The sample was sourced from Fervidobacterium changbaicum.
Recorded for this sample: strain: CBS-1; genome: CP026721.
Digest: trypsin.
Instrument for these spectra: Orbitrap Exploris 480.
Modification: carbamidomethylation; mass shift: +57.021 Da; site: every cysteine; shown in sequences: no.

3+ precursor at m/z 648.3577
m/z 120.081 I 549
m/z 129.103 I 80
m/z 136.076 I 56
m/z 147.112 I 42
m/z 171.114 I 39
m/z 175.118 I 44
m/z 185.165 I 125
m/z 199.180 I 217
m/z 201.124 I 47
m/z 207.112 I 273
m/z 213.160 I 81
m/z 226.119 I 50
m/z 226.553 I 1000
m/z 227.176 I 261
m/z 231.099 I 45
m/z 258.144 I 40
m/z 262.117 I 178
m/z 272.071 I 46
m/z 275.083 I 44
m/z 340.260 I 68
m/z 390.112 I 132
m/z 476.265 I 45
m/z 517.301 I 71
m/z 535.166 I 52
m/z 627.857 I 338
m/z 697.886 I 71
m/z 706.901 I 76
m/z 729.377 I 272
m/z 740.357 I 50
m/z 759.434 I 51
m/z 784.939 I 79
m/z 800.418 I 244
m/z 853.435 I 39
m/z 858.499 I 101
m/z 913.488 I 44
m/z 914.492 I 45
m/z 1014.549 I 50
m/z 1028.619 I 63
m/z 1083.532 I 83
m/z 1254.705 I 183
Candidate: GGFLGVGTPEGIVDKIVER (90%)
Intensity explained: 33% | Bonds covered: 8 of 18 | Protein: Acetate CoA-transferase subunit alpha (CBS1_00055, A0ABX5QPI7) | Organism: Fervidobacterium changbaicum | Precursor neutral mass: 1942.051 Da | Specificity: one end was not made by the enzyme | Order taken from the database: G1-F3, G5-V6, G7-T8, P9-E10, G11-I12, D14-E18
Fragment assignments: 120.081: F immonium, 627.857: y11++, 1254.705: y11, 262.117: b3, 858.499: y7, 784.939: y15++, 706.901: y13++, 697.886: y13-H2O++, 1028.619: y9, 759.434: y6, 175.118: y1, 258.144: VGT internal